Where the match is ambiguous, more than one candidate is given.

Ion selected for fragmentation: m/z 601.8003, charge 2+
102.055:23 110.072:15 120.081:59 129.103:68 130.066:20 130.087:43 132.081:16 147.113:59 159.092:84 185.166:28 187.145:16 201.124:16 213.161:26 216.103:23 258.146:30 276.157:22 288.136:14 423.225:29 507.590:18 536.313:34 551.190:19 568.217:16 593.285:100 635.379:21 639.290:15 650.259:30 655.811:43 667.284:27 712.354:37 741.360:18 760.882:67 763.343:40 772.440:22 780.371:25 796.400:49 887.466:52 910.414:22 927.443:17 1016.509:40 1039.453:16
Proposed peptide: WEDHVLFEK
Confidence in the match: 99%
Molecular formula: C57H79N13O16 | Theoretical neutral mass: 1201.5768 Da | Precursor error: +7.7 ppm | Cleavages seen: 8 of 8 | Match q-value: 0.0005 | Species: Nitratidesulfovibrio vulgaris | Specificity: one end was not made by the enzyme | Stretches of unproven order: none
Peak annotations: 593.285: p-NH3 2+, 159.092: Imm-W, 129.103: y1-H2O, 147.113: y1, 120.081: Imm-F, 887.466: y7, 130.087: y1-NH3, 1016.509: y8, 536.313: y4, 258.146: y2-H2O, 423.225: y3, 185.166: int(VL-CO), 667.284: b5, 213.161: int(VL), 780.371: b6, 102.055: Imm-E, 772.440: y6, 276.157: y2, 635.379: y5, 927.443: b7, 568.217: b4, 110.072: Imm-H, 639.290: a5, 288.136: a2

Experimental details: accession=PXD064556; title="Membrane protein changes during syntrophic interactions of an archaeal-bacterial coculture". Species in the dataset: Nitratidesulfovibrio vulgaris str. Hildenborough and Methanococcus maripaludis S2. Recorded for this sample: material: whole cells; medium: CCMA medium, anaerobic, 37 °C; time: stationary phase. Protease used: trypsin. Which instrument and fragmentation? Orbitrap Exploris 480 and HCD.